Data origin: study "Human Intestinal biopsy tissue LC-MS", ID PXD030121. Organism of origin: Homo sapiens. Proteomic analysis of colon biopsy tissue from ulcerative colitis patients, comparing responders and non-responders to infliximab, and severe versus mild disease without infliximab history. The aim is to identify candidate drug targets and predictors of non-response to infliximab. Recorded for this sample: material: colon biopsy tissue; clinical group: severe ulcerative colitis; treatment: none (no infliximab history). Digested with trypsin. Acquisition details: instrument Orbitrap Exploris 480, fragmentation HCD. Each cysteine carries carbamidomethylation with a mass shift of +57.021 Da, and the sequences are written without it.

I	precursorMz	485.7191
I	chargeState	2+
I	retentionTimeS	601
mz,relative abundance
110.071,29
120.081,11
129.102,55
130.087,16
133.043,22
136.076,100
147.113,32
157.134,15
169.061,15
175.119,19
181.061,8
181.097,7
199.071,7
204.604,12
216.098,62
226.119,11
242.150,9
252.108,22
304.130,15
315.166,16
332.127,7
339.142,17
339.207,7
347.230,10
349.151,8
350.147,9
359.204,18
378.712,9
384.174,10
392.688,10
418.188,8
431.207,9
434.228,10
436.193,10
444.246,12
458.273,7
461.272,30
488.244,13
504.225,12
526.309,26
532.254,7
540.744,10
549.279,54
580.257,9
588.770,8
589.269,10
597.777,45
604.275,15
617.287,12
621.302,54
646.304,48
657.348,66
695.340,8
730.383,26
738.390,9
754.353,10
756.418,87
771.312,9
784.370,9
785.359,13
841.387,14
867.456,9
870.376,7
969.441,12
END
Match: EGYCNSLK
Reliability: almost certain
PTMs: only the fixed ones
Molecular formula: C40H63N11O15S
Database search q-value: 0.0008
Precursor neutral mass: 969.424 Da
Ion assignments: 129.102 y1-18, 130.087 y1-17, 133.043 imm C(cam), 136.076 imm Y, 147.113 y1, 169.061 b2-18, 315.166 int NSL, 332.127 b3-18, 347.230 y3, 384.174 y6-17(2+), 392.688 y6(2+), 444.246 y4-17, 461.272 y4, 604.275 y5-17, 621.302 y5, 784.370 y6, 841.387 y7